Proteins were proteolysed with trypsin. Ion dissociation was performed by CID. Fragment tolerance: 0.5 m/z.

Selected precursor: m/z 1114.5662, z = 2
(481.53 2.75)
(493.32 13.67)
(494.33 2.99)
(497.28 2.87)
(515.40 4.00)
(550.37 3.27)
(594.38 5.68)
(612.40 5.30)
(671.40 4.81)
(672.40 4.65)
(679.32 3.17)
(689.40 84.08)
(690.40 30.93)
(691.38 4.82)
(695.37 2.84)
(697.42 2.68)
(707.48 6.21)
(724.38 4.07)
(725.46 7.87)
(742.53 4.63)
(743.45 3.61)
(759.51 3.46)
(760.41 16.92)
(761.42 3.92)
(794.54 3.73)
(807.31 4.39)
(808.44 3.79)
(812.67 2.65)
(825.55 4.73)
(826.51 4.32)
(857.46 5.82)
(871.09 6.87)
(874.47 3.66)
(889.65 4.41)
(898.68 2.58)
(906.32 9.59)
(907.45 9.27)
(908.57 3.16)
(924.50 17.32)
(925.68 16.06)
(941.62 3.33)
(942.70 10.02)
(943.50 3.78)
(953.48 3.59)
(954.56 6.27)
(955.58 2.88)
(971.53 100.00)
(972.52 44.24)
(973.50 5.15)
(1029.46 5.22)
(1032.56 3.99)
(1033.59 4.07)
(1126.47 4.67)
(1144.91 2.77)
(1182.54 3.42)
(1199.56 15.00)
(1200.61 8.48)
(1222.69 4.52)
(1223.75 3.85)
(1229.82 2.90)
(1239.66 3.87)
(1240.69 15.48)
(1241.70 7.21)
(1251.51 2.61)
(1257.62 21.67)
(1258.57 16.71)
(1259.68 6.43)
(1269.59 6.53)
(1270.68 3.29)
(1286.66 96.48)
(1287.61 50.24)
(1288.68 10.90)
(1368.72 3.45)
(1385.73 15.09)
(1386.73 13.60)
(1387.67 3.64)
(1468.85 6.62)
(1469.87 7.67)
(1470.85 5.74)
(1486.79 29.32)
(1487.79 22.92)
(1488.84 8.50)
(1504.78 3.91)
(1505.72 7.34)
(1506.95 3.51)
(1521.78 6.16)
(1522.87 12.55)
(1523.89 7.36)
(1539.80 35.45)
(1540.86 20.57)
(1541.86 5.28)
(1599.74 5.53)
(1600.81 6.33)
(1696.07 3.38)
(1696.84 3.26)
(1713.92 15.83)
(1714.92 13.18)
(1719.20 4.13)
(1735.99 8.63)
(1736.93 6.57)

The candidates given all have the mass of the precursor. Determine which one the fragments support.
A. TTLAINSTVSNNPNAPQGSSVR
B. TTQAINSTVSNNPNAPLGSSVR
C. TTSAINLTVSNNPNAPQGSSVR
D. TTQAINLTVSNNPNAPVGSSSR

It's D: TTQAINLTVSNNPNAPVGSSSR.

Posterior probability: 99%
Labelled peaks:
493.32  y5
494.33  y5 isotope
497.28  b5-H2O
515.40  b5
612.40  b6-NH3
671.40  y7-H2O
689.40  y7
690.40  y7 isotope
724.38  b7-H2O
725.46  b7-NH3
742.53  b7
760.41  y8
761.42  y8 isotope
825.55  b8-H2O
874.47  y9
924.50  b9-H2O
942.70  b9
943.50  b9 isotope
953.48  y10-H2O
954.56  y10-NH3
955.58  y10-NH3 isotope
971.53  y10
972.52  y10 isotope
1199.56  y12
1200.61  y12 isotope
1239.66  b12-H2O
1240.69  b12-NH3
1241.70  b12-NH3 isotope
1257.62  b12
1258.57  b12 isotope
1269.59  y13-NH3
1270.68  y13-NH3 isotope
1286.66  y13
1287.61  y13 isotope
1368.72  y14-NH3
1385.73  y14
1386.73  y14 isotope
1486.79  y15
1487.79  y15 isotope
1521.78  b15-H2O
1522.87  b15-NH3
1523.89  b15-NH3 isotope
1539.80  b15
1540.86  b15 isotope
1713.92  y17
1714.92  y17 isotope
1735.99  b17
1736.93  b17 isotope